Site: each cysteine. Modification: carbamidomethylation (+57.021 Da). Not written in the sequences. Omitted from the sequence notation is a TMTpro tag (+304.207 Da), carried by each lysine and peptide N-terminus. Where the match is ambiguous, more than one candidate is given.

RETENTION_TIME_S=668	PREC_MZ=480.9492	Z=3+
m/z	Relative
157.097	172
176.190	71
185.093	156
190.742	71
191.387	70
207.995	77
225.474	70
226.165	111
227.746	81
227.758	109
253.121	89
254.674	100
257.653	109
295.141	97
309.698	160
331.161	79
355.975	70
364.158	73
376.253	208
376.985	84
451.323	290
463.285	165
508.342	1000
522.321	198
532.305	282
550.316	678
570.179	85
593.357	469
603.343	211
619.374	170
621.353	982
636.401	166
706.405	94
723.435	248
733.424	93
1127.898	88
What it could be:
1) ASSAPSQGK	99%
Modified residues: only the fixed ones; Calculated monoisotopic mass: 1439.8229 Da; Intensity explained: 78%; Bonds covered: 8 of 8; Protein match: [F-actin]-monooxygenase MICAL3 (MICAL3, Q7RTP6); Residues: 1635-1643; Observed mass: 1439.826 Da
What each peak is: [(157.097, "internal-PS-CO"), (185.093, "internal-PS"), (226.165, "y1 2+"), (254.674, "y2 2+"), (376.253, "b1"), (451.323, "y1"), (463.285, "b2"), (508.342, "y2"), (522.321, "a3"), (532.305, "b3-H2O"), (550.316, "b3"), (593.357, "a4"), (603.343, "b4-H2O"), (619.374, "y3-NH3"), (621.353, "b4"), (636.401, "y3"), (706.405, "y4-NH3"), (723.435, "y4")]

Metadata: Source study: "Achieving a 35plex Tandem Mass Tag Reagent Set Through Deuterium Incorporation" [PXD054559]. Sample: Homo sapiens. Recorded for this sample: material: cells. Digestion of the proteins employed trypsin. Fragmentation by HCD.